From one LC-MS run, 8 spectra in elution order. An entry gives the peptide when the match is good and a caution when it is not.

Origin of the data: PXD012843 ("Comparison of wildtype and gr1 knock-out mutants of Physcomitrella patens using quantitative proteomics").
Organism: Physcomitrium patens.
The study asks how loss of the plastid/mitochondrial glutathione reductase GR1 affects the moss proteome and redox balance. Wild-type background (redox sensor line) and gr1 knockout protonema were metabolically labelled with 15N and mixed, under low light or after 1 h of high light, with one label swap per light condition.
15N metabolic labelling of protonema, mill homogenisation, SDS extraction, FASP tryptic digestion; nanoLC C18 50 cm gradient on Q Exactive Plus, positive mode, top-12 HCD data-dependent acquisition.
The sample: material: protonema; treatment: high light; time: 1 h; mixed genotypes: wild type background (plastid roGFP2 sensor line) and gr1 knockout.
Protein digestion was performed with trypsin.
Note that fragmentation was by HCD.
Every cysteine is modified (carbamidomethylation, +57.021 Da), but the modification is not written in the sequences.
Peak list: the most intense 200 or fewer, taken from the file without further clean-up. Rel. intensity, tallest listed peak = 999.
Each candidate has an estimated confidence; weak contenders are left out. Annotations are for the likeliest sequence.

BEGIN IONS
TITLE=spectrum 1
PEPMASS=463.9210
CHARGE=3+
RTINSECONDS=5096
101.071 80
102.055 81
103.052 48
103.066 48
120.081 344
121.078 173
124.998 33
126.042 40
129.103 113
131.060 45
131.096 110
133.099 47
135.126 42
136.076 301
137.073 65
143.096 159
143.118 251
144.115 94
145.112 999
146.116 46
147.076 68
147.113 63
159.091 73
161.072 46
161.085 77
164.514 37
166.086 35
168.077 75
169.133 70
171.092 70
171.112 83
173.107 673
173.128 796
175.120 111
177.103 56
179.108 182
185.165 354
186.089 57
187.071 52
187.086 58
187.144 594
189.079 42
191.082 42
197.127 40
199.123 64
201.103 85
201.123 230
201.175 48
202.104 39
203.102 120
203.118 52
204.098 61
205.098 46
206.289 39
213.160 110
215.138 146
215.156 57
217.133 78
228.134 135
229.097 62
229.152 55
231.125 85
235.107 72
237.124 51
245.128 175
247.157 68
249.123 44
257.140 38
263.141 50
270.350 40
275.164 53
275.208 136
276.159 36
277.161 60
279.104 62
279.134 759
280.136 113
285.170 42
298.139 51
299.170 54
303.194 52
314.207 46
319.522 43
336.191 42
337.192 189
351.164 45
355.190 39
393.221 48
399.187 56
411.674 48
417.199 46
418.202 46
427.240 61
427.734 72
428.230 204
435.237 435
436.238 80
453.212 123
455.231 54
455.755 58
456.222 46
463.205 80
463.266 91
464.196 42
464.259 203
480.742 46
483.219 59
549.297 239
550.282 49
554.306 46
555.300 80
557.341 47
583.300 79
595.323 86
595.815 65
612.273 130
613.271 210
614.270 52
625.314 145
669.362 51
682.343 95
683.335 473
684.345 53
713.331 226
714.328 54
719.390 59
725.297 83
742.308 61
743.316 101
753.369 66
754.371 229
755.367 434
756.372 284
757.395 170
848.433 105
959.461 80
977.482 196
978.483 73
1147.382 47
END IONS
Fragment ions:
102.055,Imm-E
129.103,y1-18
147.113,y1
173.128,a2
201.123,b2
275.208,y2
314.207,b3
595.323,y10(2+)
719.390,y6
848.433,y7
959.461,y8-18
977.482,y8
978.483,y8+i
Match: SILVEESEIDKK
Confidence: good, 90%
Other candidates: none
Monoisotopic mass: 1388.7399 Da

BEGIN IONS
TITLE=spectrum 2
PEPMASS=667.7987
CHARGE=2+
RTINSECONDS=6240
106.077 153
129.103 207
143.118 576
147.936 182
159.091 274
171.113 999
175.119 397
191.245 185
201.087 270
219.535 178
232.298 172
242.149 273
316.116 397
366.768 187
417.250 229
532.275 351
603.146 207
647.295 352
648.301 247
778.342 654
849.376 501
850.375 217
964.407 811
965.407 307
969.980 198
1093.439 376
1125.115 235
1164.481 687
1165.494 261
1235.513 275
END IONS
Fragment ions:
143.118,a2
171.113,b2
175.119,y1
201.087,AE internal
242.149,b3
316.116,AED internal
417.250,y3
532.275,y4
647.295,y5
648.301,y5+i
778.342,y6
849.376,y7
850.375,y7+i
964.407,y8
965.407,y8+i
1093.439,y9
1164.481,y10
1165.494,y10+i
1235.513,y11
Match: VAAEDAMDDIER
Confidence: firm, 99%
Other candidates: none
Monoisotopic mass: 1333.5820 Da

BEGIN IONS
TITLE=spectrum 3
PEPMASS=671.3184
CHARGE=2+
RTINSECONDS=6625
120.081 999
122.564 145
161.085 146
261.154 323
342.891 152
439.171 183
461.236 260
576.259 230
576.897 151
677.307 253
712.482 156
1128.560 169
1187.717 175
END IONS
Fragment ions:
120.081,Imm-F
261.154,y2
461.236,y4
576.259,y5
677.307,y6
Match: IGFSM(ox)ITDAENK
Confidence: good, 90%
Other candidates: none
Monoisotopic mass: 1340.6282 Da

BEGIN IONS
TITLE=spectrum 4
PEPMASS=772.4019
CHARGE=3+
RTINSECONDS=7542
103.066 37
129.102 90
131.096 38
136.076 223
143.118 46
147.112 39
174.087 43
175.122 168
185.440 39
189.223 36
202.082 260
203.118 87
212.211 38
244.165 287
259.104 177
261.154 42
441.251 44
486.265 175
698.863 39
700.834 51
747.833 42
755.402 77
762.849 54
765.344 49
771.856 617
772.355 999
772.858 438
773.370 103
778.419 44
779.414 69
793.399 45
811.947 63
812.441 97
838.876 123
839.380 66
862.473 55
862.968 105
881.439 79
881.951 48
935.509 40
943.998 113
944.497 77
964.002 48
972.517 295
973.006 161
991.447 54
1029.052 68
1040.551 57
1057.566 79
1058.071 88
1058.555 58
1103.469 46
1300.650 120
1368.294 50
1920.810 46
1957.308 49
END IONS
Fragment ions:
129.102,y1-18
136.076,Imm-Y
147.112,y1
174.087,a2
202.082,b2
259.104,b3
486.265,y5
698.863,y13(2+)
755.402,y14(2+)
811.947,y15(2+)
812.441,y15(2+)+i
862.473,y16(2+)
862.968,y16(2+)+i
943.998,y17(2+)
944.497,y17(2+)+i
964.002,b18(2+)
972.517,y18(2+)
1029.052,y19(2+)
1057.566,y20(2+)
1058.071,y20(2+)+i
1058.555,b10-17
Match: NSGLGYTIIRPGTLQEEPGGQK
Confidence: firm, 99%
Other candidates: none
Monoisotopic mass: 2314.1917 Da

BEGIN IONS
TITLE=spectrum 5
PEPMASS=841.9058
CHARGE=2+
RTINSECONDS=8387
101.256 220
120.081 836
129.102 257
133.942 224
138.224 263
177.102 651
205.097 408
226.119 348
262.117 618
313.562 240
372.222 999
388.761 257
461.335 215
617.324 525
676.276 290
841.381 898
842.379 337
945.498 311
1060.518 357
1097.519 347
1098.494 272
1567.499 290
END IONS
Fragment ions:
120.081,Imm-F
129.102,y1-18
177.102,a2
205.097,b2
226.119,PQ internal
262.117,b3
372.222,y3
617.324,y6
945.498,y9
1060.518,y10
Match: GFGFDVDNTIGSTPQK
Confidence: good, 90%
Other candidates: none
Monoisotopic mass: 1681.7948 Da

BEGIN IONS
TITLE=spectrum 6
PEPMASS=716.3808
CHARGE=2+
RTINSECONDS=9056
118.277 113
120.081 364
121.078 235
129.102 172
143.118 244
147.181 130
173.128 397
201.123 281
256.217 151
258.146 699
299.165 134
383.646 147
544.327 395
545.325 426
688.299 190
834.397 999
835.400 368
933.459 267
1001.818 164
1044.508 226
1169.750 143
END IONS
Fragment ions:
120.081,Imm-F
129.102,y1-18
173.128,a2
201.123,b2
258.146,b3
834.397,y7
835.400,y7+i
933.459,y8
1044.508,y9-17
Match: SLGIQVPDFDNVK
Confidence: good, 90%
Other candidates: none
Monoisotopic mass: 1430.7405 Da

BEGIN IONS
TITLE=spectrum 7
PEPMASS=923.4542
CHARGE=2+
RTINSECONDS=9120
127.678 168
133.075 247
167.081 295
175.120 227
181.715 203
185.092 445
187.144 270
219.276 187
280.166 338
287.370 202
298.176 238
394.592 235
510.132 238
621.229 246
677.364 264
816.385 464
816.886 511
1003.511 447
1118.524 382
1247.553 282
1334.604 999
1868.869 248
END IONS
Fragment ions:
167.081,PS-18 internal
175.120,y1
185.092,PS internal
187.144,a2
280.166,PSI-18 internal
298.176,PSI internal
677.364,y6
816.385,y14(2+)
816.886,y14(2+)+i
1003.511,y8
1118.524,y9
1247.553,y10
1334.604,y11
Match: LTPSISEDYYGNAIFR
Confidence: good, 90%
Other candidates: none
Monoisotopic mass: 1844.8945 Da

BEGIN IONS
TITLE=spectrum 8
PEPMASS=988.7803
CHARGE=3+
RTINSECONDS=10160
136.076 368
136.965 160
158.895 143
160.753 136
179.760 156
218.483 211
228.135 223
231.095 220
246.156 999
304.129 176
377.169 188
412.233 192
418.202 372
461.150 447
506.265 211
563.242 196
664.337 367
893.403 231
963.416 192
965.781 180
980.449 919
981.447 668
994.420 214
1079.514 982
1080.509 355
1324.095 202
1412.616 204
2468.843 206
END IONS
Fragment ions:
136.076,Imm-Y
231.095,TE internal
246.156,y2
418.202,y4
461.150,TEDD internal
664.337,y6
893.403,y8
963.416,y9-17
980.449,y9
981.447,y9+i
1079.514,y10
1080.509,y10+i
Match: AASEGPM(ox)YGILGYTEDDVVSNDFVGDAR
Confidence: tentative, 60%
Other candidates: none